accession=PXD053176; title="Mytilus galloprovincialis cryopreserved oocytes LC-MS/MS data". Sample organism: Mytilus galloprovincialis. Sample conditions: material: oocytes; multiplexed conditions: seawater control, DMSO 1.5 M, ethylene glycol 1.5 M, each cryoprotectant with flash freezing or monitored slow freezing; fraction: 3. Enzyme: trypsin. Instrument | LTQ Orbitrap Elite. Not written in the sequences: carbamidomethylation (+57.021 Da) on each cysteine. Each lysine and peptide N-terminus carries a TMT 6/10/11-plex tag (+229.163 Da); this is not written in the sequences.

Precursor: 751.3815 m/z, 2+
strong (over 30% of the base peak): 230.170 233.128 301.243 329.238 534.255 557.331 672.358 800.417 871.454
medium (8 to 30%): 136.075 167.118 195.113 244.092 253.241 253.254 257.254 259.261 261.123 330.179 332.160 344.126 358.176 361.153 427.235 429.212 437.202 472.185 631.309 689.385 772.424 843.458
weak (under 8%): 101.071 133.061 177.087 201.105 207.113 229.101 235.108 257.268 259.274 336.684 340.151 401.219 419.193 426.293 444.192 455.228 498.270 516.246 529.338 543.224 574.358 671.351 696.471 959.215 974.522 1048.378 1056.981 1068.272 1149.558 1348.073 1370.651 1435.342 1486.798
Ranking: {"VPMDQAPPPYAS": "near certain"}
Molecular formula: C65[13C]4H105N14[15N]O20S; Theoretical neutral mass: 1500.7486 Da; Error: -0.1 ppm; Bond coverage: 10 of 11; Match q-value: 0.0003; Measured neutral mass: 1500.748 Da; Residues whose order the peaks leave open: A11-S12
Fragment annotation: 672.358 is b4 | 329.238 is b1 | 800.417 is b5 | 230.170 is tag ion | 871.454 is b6 | 534.255 is y5 | 301.243 is a1 | 557.331 is b3 | 233.128 is internal-PY-CO | 843.458 is a6 | 261.123 is internal-PY | 195.113 is internal-PP | 344.126 is internal-PMD | 437.202 is y4 | 772.424 is a5 | 429.212 is internal-PPYA | 358.176 is internal-PPY | 631.309 is y6 | 167.118 is internal-PP-CO | 332.160 is internal-PYA | 472.185 is internal-PMDQ | 136.075 is Imm-Y | 244.092 is internal-DQ | 201.105 is internal-PM-CO | 516.246 is y5-H2O | 101.071 is Imm-Q | 235.108 is internal-YA | 419.193 is y4-H2O | 455.228 is internal-PPPY | 543.224 is internal-PMDQA | 229.101 is internal-PM | 426.293 is b2 | 340.151 is y3 | 529.338 is a3 | 207.113 is internal-YA-CO | 177.087 is y2